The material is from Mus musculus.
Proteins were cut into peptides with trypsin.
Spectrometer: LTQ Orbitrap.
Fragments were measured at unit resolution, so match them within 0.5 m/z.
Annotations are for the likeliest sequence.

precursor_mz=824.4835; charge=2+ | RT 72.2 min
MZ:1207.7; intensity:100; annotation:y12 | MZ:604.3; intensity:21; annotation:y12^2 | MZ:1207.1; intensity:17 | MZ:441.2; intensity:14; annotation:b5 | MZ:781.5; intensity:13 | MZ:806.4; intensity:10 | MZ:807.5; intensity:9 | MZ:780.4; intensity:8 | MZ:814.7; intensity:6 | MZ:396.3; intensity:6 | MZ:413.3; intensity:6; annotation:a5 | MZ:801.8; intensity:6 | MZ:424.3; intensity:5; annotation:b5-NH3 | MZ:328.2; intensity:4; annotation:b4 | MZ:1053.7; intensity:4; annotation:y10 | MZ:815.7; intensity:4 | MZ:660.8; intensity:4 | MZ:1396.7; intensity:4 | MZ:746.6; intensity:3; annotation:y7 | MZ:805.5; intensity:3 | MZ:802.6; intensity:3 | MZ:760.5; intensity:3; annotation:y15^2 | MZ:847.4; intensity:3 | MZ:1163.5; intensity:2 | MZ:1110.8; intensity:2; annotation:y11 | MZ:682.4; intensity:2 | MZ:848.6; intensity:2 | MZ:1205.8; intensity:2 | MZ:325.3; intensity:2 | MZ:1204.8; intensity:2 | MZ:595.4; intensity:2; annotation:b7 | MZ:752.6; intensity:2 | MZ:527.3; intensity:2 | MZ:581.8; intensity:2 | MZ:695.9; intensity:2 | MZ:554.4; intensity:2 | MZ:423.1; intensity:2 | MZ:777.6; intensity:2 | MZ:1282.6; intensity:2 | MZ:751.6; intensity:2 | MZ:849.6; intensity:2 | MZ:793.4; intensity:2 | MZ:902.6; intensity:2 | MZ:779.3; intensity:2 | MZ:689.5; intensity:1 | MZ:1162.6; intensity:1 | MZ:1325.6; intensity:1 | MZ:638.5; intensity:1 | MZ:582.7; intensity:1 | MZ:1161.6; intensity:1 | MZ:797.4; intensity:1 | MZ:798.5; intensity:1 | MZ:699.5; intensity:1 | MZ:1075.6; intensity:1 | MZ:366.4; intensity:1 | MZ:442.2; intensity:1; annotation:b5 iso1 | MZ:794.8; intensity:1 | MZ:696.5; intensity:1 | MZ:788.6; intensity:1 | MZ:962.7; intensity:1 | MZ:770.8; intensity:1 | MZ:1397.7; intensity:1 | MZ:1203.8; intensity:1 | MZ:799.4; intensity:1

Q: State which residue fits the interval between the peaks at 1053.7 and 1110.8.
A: The gap equals 57.1 and corresponds to glycine (G), which has a residue mass of 57.0.

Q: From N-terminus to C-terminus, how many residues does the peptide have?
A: 17 residues long.

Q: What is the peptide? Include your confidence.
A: AGQAIPGPPLGPILGQR[+6.0201] (0.99)

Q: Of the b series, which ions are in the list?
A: b4, b5 and b7.

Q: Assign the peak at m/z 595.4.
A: You are looking at b7 at m/z 595.4, which corresponds to the first 7 residues (AGQAIPG), charge 1+.

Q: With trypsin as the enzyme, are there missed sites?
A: The peptide contains none.

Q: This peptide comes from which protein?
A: Large ribosomal subunit protein uL11m (Mrpl11, Q9CQF0), residues 26 to 42.